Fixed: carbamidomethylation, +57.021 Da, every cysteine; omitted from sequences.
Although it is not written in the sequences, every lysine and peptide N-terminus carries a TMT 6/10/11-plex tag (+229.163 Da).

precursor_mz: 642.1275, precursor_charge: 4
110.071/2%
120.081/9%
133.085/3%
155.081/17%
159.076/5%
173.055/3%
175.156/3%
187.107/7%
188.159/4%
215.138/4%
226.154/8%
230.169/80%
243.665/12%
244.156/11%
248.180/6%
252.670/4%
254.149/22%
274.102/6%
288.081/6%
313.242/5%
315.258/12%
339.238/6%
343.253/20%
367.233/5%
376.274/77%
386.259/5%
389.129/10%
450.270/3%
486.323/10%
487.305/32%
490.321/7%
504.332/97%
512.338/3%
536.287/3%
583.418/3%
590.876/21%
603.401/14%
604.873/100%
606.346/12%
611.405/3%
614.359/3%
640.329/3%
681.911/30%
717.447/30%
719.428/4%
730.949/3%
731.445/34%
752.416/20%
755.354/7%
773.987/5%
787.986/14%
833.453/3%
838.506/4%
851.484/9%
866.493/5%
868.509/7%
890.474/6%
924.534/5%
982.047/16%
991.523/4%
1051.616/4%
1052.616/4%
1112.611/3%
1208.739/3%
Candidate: IFDFVKPGVITGDDVQK
How sure: 99%
Mods: only the fixed ones
Elemental formula: C111[13C]12H196N23[15N]3O32
Calculated monoisotopic mass: 2564.4823 Da
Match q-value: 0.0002
Measured neutral mass: 2564.481 Da
Order not fixed by the main ion series: D3-F4, P7-G8
Peak labels: 120.08 = immonium F | 155.08 = internal PG | 159.08 = internal TG | 173.06 = internal GD | 215.14 = internal IT | 230.17 = intact tag | 244.16 = y2-17^2 | 252.67 = y2^2 | 254.15 = internal PGV | 274.10 = internal TGD | 288.08 = internal GDD | 315.26 = a1 | 343.25 = b1 | 367.23 = internal PGVI | 376.27 = y1 | 389.13 = internal TGDD | 486.32 = y2-18 | 487.31 = y2-17 | 490.32 = b2 | 504.33 = y2 | 512.34 = internal KPG | 603.40 = y3 | 604.87 = b6^2 | 611.41 = internal VKPG | 681.91 = b8^2 | 719.43 = internal DFVK | 731.45 = b9^2 | 752.42 = b4 | 787.99 = b10^2 | 833.45 = y5 | 838.51 = b11^2 | 851.48 = b5 | 890.47 = y6 | 924.53 = b13^2 | 982.05 = b14^2 | 991.52 = y7 | 1208.74 = b6

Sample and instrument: Digestion: trypsin.